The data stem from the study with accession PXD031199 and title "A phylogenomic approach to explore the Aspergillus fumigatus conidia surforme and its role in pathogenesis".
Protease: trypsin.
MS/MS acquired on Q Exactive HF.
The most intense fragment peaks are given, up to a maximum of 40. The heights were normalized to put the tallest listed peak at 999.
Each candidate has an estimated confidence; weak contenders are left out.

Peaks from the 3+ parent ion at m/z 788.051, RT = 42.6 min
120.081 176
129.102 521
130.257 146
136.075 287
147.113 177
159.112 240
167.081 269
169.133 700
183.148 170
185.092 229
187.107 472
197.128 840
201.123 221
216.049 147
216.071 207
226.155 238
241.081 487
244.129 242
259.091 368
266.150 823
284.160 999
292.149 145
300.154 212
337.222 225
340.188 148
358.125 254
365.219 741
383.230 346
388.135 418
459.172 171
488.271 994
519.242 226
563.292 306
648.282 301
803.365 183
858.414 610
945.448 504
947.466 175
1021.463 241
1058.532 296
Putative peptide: [+42.0106]-SEEAPKHEAPSVISPIENEEK
Posterior probability: 99%
Modifications: acetylation on the N-terminus
Molecular formula: C101H160N26O39
Bond coverage: 10 of 20
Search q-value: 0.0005
Protein: MFS-type transporter hasB (hasB, B0XWL0)
Residues whose order the peaks leave open: S1-E2, P5-A9, P10-V12, P15-I16, N18-E20
Assigned peaks:
120.081 176 n/a
129.102 521 y1-H2O+
130.257 146 n/a
136.075 287 n/a
147.113 177 y1+
159.112 240 n/a
167.081 269 n/a
169.133 700 n/a
183.148 170 n/a
185.092 229 n/a
187.107 472 n/a
197.128 840 n/a
201.123 221 n/a
216.049 147 n/a
216.071 207 n/a
226.155 238 n/a
241.081 487 b2-H2O+
244.129 242 n/a
259.091 368 b2+
266.150 823 int. PSV-H2O
284.160 999 int. PSV
292.149 145 n/a
300.154 212 n/a
337.222 225 n/a
340.188 148 int. PIE
358.125 254 n/a
365.219 741 n/a
383.230 346 n/a
388.135 418 b3+
459.172 171 b4+
488.271 994 n/a
519.242 226 y4+
563.292 306 int. PKHEA
648.282 301 y5+
803.365 183 b7-H2O+
858.414 610 y7+
945.448 504 y8+
947.466 175 n/a
1021.463 241 b9+
1058.532 296 y9+